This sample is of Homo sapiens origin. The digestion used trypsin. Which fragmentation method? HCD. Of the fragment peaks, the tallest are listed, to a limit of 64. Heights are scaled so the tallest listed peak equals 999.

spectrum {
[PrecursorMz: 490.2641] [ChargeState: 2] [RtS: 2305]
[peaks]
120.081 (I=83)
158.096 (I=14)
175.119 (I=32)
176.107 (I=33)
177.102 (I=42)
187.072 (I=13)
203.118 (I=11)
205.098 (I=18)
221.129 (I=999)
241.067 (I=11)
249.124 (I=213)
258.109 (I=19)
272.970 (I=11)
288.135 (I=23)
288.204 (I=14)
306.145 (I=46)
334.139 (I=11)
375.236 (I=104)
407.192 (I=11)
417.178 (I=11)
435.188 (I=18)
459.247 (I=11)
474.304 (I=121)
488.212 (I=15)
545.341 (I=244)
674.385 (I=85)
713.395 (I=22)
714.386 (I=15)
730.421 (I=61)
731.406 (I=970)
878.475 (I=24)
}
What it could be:
* TFGQ[Deamidated]AVSLR (firm, 99%)
Calculated mass: 978.5134 Da | Intensity explained: 95% | Backbone bonds with an ion: 8 of 8 | Species: Homo sapiens | Measured neutral mass: 978.514 Da
Identified fragments: immonium F 120.081, y1 175.119, internal FG-28 177.102, internal GQ[Deamidated] 187.072, internal FG 205.098, a2 221.129, b2 249.124, internal GQ[Deamidated]A 258.109, b3-18 288.135, y2 288.204, b3 306.145, internal FGQ[Deamidated] 334.139, y3 375.236, a4 407.192, b4-18 417.178, b4 435.188, y4 474.304, b5-18 488.212, y5 545.341, y6 674.385, y7-18 713.395, y7-17 714.386, y7 731.406, y8 878.475